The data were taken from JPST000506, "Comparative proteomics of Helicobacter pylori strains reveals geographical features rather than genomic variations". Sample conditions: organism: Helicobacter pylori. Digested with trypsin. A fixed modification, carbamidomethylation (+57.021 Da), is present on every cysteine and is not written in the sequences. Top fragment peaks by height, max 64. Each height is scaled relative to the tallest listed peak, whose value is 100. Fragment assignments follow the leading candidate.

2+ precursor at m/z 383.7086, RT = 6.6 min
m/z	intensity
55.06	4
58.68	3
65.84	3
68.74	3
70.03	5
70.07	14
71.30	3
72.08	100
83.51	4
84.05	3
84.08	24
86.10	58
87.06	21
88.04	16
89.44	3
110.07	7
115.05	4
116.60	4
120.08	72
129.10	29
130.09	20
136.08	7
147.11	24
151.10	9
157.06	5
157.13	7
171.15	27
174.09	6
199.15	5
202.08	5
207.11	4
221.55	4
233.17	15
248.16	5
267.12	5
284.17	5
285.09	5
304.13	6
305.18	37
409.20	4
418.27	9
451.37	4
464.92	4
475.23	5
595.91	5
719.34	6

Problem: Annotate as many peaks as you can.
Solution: y1 at 147.11; y2 at 248.16; y3 at 305.18; y4 at 418.27; b2 at 202.08; y1-H2O at 129.10; y1-NH3 at 130.09; a1 at 87.06; a2 at 174.09; imm(K-NH3) at 84.08; imm(L/I) at 86.10; imm(F) at 120.08

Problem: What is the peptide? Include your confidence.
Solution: {"NSFLGTK": 0.98}

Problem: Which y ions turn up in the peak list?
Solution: y1, y2, y3 and y4.